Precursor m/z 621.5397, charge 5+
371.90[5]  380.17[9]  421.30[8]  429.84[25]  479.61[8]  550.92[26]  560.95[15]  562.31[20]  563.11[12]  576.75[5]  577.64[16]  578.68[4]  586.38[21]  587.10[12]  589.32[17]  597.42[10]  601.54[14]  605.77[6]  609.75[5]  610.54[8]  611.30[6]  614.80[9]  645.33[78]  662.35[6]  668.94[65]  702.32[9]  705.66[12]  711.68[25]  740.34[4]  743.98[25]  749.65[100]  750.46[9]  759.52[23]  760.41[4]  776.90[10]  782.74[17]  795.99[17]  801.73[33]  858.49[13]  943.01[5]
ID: [+229.1629]-GSTNLGVNQAGFTLHSAVYAARPDAK[+229.1629]
P(correct): 90%
Mods: a TMT 6/10/11-plex tag on the N-terminus and a TMT 6/10/11-plex tag on K26; Formula: C131[13C]8H221N37[15N]2O41; Calculated monoisotopic mass: 3102.6616 Da; Mass error: +0.2 ppm; Explained intensity: 60%; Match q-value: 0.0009; Protein: Alpha-adducin (Add1, Q9QYC0); Residues: 210-235; Protein's organism: Mus musculus
Ion assignments: y8++ 560.95; y3 562.31; b4 589.32; y9++ 610.54; y16+++ 645.33; y17+++ 668.94; b5 702.32; y18+++ 711.68; y19+++ 749.65; b6 759.52; b6 isotope 760.41; y20+++ 782.74; y21+++ 801.73; b7 858.49; b17++ 943.01

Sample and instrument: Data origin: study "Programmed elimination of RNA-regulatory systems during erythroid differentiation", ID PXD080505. Organisms in this study: Homo sapiens and Mus musculus. Experimental condition: material: sorted blood reticulocytes; method: TMT multiplexed, SPS-MS3 with FAIMS; fraction: BPRP fraction 12. The protease used was trypsin. Frag. method: CID. The fragment scans are low resolution (about ±0.5 m/z).